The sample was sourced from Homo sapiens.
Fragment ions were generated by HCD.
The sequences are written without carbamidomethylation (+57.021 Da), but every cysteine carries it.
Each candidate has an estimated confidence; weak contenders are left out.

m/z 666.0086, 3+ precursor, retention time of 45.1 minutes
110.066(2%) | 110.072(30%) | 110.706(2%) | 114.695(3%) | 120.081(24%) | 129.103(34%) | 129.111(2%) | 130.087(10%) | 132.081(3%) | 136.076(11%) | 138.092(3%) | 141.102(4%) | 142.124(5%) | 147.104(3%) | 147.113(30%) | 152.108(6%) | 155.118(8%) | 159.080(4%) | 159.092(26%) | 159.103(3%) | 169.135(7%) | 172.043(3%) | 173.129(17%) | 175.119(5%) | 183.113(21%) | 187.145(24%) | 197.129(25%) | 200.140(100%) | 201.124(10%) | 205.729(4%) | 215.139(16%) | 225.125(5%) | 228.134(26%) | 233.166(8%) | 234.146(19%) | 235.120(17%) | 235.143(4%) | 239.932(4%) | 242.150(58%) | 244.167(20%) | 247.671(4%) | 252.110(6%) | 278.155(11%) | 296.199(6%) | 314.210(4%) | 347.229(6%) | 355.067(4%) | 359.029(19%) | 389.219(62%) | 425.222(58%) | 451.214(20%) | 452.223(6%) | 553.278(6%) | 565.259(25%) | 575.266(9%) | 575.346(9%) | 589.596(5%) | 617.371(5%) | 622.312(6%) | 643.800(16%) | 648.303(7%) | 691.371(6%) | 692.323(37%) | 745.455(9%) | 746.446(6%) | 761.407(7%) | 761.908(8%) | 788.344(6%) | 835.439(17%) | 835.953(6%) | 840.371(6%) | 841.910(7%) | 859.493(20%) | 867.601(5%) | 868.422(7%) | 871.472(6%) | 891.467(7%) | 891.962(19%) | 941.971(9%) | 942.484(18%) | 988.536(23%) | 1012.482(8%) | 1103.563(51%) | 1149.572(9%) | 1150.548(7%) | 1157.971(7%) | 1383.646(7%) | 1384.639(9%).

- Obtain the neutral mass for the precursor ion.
  First m/z − 1.00728, then × 3: 1995.004 Da.

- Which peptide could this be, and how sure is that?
  LTVLWPHHQDFQSYPK
Confidence: secure
Could also be: none in contention

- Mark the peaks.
  389.219 is y3-H2O, 692.323 is y11++, 129.103 is y1-H2O, 147.113 is y1, 110.072 is H immonium, 159.092 is W immonium, 197.129 is b2-H2O, 120.081 is F immonium, 187.145 is a2, 244.167 is y2, 215.139 is b2, 643.800 is y10++, 136.076 is Y immonium, 130.087 is y1-NH3, 1384.639 is y11 isotope, 941.971 is y15++, 575.266 is y9++, 1012.482 is y8, 868.422 is b14-NH3++, 841.910 is y13++, 1383.646 is y11, 296.199 is b3-H2O, 622.312 is y5, 314.210 is b3

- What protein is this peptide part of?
  Interleukin-1 receptor type 2 (IL1R2, P27930), residues 383 to 398.

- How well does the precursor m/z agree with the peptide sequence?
  The calculated m/z comes out at 666.0074, for an error of +1.8 ppm.